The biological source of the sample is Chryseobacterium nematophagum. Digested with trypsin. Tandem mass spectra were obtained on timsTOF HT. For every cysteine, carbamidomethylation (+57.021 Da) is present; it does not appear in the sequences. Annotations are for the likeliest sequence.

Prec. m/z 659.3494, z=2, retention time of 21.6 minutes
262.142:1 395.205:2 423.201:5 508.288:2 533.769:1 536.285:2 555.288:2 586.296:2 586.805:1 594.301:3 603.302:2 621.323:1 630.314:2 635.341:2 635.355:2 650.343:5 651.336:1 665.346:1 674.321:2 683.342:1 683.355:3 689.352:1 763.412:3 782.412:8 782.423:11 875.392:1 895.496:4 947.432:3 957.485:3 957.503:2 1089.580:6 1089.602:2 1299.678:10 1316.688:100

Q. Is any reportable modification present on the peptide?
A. No, none to report.

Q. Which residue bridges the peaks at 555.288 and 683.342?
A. A gap of 128.054 fits glutamine (Q), residue mass 128.059.

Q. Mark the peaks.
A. 262.142 [y2]; 395.205 [a4]; 423.201 [b4]; 508.288 [a5]; 536.285 [b5]; 555.288 [y5]; 586.296 [b11^2+]; 594.301 [y11-NH3^2+]; 635.355 [b6]; 650.343 [precursor-H2O^2+]; 665.346 [y6-H2O]; 683.342 [y6]; 763.412 [b7]; 782.412 [y7]; 895.496 [y8]; 957.485 [b9]; 1089.580 [y10]

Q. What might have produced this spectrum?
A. LDGHIVQGHVDK 0.99

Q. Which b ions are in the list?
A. b4, b5, b6, b7, b9 and b11.

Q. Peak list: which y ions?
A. y2, y5, y6, y7, y8 and y10.